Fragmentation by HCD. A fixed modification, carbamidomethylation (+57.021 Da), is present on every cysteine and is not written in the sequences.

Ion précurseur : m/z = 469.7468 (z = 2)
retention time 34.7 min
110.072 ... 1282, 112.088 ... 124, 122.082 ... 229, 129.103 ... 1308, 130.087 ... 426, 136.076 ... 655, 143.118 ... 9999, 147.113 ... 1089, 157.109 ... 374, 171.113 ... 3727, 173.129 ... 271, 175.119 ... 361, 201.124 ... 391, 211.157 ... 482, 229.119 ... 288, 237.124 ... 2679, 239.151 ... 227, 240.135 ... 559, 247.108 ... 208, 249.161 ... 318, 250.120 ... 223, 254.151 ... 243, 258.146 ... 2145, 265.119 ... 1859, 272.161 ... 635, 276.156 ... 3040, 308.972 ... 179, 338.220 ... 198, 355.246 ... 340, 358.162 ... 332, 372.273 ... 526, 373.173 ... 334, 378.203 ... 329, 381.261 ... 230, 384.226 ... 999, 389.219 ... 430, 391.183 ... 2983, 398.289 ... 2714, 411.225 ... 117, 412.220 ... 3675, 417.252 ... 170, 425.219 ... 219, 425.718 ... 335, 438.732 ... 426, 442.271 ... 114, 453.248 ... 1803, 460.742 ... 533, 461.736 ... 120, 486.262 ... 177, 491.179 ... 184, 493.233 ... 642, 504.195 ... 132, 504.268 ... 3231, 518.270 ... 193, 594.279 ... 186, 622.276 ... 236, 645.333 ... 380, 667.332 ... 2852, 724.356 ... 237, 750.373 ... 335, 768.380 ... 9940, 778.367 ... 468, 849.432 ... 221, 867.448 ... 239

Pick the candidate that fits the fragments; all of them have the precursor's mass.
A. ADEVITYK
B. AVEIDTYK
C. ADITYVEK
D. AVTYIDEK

Answer: D
Per candidate, the matched b and y ions number 3 for A, 5 for B, 3 for C and 9 for D.

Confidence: 99%
Peaks accounted for: a2 = 143.118, y6 = 768.380, b2 = 171.113, y4 = 504.268, y2 = 276.156, y3 = 391.183, y5 = 667.332, internal-TY-CO = 237.124, y2-H2O = 258.146, internal-TY = 265.119, y1-H2O = 129.103, y1 = 147.113, Imm-Y = 136.076, internal-TYID = 493.233, b3 = 272.161, prec-H2O^2 = 460.742, y1-NH3 = 130.087, internal-VT = 201.124, b6-H2O = 645.333, y6-H2O = 750.373, y7-NH3^2 = 425.718, y3-H2O = 373.173, internal-IDE = 358.162, internal-TYI = 378.203, internal-ID = 229.119, internal-VT-CO = 173.129, b3-H2O = 254.151, y7 = 867.448, y7-H2O = 849.432, y7-H2O^2 = 425.219, internal-TY-H2O = 247.108, y4-H2O = 486.262